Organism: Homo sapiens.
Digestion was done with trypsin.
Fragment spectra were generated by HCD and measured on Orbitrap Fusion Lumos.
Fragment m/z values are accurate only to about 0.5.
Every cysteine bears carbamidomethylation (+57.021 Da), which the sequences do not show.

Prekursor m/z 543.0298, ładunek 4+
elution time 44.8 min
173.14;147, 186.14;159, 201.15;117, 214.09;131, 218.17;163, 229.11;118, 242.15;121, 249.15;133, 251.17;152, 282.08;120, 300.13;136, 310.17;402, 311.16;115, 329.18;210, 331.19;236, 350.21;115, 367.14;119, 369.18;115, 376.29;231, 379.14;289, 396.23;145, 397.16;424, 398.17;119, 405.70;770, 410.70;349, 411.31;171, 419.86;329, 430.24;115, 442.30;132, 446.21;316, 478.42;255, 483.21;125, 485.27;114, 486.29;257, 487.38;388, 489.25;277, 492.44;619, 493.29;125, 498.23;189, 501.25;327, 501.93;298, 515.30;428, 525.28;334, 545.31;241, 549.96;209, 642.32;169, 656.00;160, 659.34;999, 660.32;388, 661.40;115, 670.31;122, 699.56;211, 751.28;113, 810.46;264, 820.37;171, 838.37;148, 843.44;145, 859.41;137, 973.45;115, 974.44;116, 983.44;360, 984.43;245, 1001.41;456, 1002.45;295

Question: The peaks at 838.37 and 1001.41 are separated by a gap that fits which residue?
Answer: The separation is 163.04, consistent with tyrosine (Y) at residue mass 163.06.

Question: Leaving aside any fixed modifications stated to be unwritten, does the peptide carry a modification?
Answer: No, there is none to report.

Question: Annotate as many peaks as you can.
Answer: y2 (218.17), y3 (331.19), y4 (446.21), y5 (545.31), y6 (659.34), y8 (859.41), y8(2+) (430.24), y9 (974.44), b4 (501.25), b6 (751.28), b6(2+) (376.29), b7 (838.37), b7(2+) (419.86), b8 (1001.41), b9(2+) (549.96), b11(2+) (656.00), b12(2+) (699.56), y6-NH3 (642.32), b4-H2O (483.21), b7-H2O (820.37), b8-H2O (983.44), a8 (973.45), b2 or b4(2+) (251.17), y6 iso1 (660.32), b8-H2O iso1 (984.43), b8 iso1 (1002.45)

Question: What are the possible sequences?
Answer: HILHSYSYPPDSINVDLAK
Assignment confidence: 99%
Other possibilities: none in contention

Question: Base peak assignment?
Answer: m/z 659.34 is assigned as y6, that is, the last 6 residues (NVDLAK), charge 1+.

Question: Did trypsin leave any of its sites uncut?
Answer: No missed sites.

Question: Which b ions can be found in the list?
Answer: b4, b6, b7, b8, b9, b11 and b12.